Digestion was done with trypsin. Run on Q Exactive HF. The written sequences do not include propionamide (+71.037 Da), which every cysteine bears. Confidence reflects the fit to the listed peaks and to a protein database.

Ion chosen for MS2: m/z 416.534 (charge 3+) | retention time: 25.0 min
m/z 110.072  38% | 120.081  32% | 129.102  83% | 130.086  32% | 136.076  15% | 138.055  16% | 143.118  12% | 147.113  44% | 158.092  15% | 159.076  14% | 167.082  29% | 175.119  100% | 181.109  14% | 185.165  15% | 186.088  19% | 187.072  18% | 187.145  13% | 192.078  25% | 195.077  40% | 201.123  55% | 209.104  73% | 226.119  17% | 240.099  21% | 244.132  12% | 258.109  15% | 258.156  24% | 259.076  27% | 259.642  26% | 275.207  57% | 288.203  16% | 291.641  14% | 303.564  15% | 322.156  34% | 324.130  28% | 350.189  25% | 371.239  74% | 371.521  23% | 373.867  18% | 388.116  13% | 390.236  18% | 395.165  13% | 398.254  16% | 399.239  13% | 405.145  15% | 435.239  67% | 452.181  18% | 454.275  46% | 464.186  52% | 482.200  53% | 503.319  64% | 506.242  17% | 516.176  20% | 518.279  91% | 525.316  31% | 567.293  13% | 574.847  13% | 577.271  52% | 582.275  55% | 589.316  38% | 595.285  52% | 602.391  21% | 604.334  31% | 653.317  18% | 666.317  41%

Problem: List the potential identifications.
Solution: AHDASLAM[Oxidation]LM[Oxidation]R
Confidence: confident
Could also be: -

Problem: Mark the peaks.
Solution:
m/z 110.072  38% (immonium H) | 120.081  32% (none) | 129.102  83% (none) | 130.086  32% (none) | 136.076  15% (none) | 138.055  16% (none) | 143.118  12% (none) | 147.113  44% (none) | 158.092  15% (y1-NH3+) | 159.076  14% (none) | 167.082  29% (none) | 175.119  100% (y1+) | 181.109  14% (a2+) | 185.165  15% (none) | 186.088  19% (none) | 187.072  18% (none) | 187.145  13% (none) | 192.078  25% (none) | 195.077  40% (none) | 201.123  55% (none) | 209.104  73% (b2+) | 226.119  17% (none) | 240.099  21% (none) | 244.132  12% (none) | 258.109  15% (none) | 258.156  24% (y2-CH4SO+) | 259.076  27% (none) | 259.642  26% (y4-CH4SO++) | 275.207  57% (none) | 288.203  16% (none) | 291.641  14% (y4++) | 303.564  15% (none) | 322.156  34% (y2+) | 324.130  28% (b3+) | 350.189  25% (none) | 371.239  74% (y3-CH4SO+) | 371.521  23% (none) | 373.867  18% (none) | 388.116  13% (none) | 390.236  18% (none) | 395.165  13% (b4+) | 398.254  16% (none) | 399.239  13% (none) | 405.145  15% (none) | 435.239  67% (y3+) | 452.181  18% (none) | 454.275  46% (none) | 464.186  52% (b5-H2O+) | 482.200  53% (b5+) | 503.319  64% (none) | 506.242  17% (none) | 516.176  20% (none) | 518.279  91% (y4-CH4SO+) | 525.316  31% (none) | 567.293  13% (a6+) | 574.847  13% (none) | 577.271  52% (b6-H2O+) | 582.275  55% (y4+) | 589.316  38% (y5-CH4SO+) | 595.285  52% (b6+) | 602.391  21% (none) | 604.334  31% (none) | 653.317  18% (y5+) | 666.317  41% (b7+)